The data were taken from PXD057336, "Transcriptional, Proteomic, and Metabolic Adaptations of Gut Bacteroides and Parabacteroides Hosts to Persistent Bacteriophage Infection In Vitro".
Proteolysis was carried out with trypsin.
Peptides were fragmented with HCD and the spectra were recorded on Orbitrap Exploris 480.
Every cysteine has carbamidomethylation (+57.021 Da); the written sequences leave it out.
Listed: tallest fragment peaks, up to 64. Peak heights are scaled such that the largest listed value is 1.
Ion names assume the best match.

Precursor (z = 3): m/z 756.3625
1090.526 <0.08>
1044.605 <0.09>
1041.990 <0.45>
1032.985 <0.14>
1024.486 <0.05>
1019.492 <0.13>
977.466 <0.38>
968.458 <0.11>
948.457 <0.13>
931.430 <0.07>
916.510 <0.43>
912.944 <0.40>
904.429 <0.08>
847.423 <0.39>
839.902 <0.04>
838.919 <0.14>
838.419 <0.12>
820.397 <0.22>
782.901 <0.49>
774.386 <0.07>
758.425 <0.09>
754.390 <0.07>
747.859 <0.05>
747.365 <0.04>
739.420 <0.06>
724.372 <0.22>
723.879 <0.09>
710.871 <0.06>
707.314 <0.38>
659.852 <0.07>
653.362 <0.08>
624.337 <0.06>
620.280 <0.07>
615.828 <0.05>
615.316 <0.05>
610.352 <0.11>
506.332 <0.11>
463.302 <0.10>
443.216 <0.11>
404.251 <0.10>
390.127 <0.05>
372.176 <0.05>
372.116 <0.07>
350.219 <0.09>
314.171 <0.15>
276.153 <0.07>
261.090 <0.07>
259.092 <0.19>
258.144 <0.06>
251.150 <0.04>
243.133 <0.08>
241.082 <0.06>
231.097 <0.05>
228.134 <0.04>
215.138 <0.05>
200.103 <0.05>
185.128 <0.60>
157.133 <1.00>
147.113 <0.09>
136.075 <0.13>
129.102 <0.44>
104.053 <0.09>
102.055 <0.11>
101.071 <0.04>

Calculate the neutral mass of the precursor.
Neutral mass: 2266.066 Da; formula: (m/z − 1.00728) × 3.

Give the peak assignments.
147.113 y1+
276.153 y2+
404.251 y3+
916.510 y8+
1044.605 y9+
653.362 y11++
710.871 y12++
754.390 y13++
782.901 y14++
847.423 y15++
912.944 y16++
977.466 y17++
1041.990 y18++
185.128 b2+
314.171 b3+
443.216 b4+
129.102 y1-H2O+
258.144 y2-H2O+
774.386 y14-NH3++
838.419 y15-H2O++
904.429 y16-NH3++
968.458 y17-H2O++
1032.985 y18-H2O++
157.133 a2+
215.138 internal LE-CO
231.097 internal EE-CO
241.082 internal EE-H2O
243.133 internal LE
259.092 internal EE
261.090 internal EM
372.176 internal LEE
102.055 immonium E
104.053 immonium M
838.919 y15-H2O++ 13C

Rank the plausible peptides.
ALEEMEGSDNFKPNTSIKEK
ID confidence: 90%
Other candidates: none
Probably co-isolated: LKKENGLEYTAAQISCANGAK, 3+, precursor 756.06. Ions: y6+ 620.280, y7+ 707.314, y8+ 820.397, y9+ 948.457, y10+ 1019.492, y11+ 1090.526